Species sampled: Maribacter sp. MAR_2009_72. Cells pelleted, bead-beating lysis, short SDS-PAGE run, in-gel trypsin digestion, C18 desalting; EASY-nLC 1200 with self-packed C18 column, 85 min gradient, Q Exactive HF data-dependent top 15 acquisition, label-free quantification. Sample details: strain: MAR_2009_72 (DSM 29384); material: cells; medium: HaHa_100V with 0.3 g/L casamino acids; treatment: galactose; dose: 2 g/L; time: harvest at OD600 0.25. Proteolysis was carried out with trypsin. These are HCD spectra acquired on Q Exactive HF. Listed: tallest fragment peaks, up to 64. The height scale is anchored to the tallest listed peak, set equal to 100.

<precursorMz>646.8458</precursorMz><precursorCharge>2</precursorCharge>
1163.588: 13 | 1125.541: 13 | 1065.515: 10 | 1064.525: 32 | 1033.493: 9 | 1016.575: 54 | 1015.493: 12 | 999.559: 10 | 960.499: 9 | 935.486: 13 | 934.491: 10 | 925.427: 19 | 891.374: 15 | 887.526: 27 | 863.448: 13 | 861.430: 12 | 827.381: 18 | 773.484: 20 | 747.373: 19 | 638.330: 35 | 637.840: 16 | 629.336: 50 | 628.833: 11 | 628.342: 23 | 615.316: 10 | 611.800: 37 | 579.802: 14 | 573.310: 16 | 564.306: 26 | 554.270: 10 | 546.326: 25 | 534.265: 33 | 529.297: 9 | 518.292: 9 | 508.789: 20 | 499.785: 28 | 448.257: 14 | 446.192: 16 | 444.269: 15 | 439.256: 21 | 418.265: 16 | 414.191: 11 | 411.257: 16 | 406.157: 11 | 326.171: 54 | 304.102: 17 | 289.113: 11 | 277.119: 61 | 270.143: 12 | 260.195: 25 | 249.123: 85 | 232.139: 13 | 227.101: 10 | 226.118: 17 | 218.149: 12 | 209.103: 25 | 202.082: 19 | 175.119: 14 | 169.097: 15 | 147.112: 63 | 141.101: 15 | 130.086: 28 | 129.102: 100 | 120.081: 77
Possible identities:
  FEENKVQGTIK (99%)
Elemental formula: C57H93N15O19; Calculated monoisotopic mass: 1291.6772 Da; Matched intensity: 54%; Bond coverage: 8 of 10; Order not fixed by the main ion series: K5-V6, G8-T9
Interpreted peaks: 147.112 y1, 260.195 y2, 418.265 y4, 546.326 y5, 773.484 y7, 887.526 y8, 444.269 y8++, 1016.575 y9, 508.789 y9++, 573.310 y10++, 277.119 b2, 406.157 b3, 747.373 b6, 1033.493 b9, 129.102 y1-H2O, 130.086 y1-NH3, 529.297 y5-NH3, 999.559 y9-NH3, 499.785 y9-H2O++, 564.306 y10-H2O++, 1015.493 b9-H2O, 249.123 a2, 637.840 precursor-H2O++, 638.330 precursor-NH3++, 120.081 imm(F)